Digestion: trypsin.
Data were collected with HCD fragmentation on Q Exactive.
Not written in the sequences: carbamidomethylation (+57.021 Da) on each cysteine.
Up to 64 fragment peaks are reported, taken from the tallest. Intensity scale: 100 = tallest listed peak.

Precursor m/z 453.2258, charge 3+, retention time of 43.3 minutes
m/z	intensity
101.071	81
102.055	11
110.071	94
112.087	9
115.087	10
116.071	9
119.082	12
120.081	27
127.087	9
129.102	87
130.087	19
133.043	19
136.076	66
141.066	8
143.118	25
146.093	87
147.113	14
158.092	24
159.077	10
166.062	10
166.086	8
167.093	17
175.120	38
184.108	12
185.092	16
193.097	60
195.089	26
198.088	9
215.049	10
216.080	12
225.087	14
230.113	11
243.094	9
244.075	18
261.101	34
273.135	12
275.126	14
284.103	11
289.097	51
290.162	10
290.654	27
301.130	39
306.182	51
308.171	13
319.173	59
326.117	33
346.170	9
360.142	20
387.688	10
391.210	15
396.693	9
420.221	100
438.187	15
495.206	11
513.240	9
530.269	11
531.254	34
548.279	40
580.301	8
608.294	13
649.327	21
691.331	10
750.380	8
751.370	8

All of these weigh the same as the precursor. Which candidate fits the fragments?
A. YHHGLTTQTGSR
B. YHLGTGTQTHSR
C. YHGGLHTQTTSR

A, i.e. YHHGLTTQTGSR. Looking at matched b and y ions, we get 10 for A, 2 for B and 2 for C.

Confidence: near certain, 99%
Annotation:
101.071: immonium Q
110.071: immonium H
112.087: immonium R-NH3
136.076: immonium Y
158.092: y1-NH3
175.120: y1
273.135: a2
301.130: b2
308.171: internal HGL
319.173: y3
346.170: b6-H2O++
396.693: b7-H2O++
420.221: y4
438.187: b3
495.206: b4
530.269: y5-H2O
531.254: y5-NH3
548.279: y5
580.301: a5
608.294: b5
649.327: y6
691.331: b6-H2O
750.380: y7